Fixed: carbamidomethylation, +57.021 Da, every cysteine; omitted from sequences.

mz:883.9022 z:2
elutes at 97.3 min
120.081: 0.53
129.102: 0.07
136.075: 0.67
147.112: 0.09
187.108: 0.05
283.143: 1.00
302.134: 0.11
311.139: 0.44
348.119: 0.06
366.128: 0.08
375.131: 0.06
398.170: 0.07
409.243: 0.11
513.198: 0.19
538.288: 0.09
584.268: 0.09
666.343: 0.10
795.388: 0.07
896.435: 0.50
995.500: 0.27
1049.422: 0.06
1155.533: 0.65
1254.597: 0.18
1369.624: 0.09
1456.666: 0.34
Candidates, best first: {"FYSDVCVTEQEYVK": "99%"}
Mods: only the fixed ones
Molecular formula: C79H115N17O27S
Backbone bonds with an ion: 11 of 13
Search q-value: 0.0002
Neutral mass: 1765.790 Da
Order taken from the database: F1-Y2, Y12-V13
Interpreted peaks:
y1	147.112
y3	409.243
y4	538.288
y5	666.343
y6	795.388
y7	896.435
y8	995.500
y9	1155.533
y10	1254.597
y11	1369.624
y12	1456.666
b2	311.139
b3	398.170
b4	513.198
y1-H2O	129.102
a2	283.143
int(SDV)	302.134
int(YSD-H2O)	348.119
int(YSD)	366.128
int(DVC)	375.131
imm F	120.081
imm Y	136.075

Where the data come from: The biological source of the sample is Nautilia sp. PV-1. Recorded for this sample: strain: PV-1; material: cells; genome: NZ_CP026530. Cleavage enzyme: trypsin. Spectra were acquired on Q Exactive HF.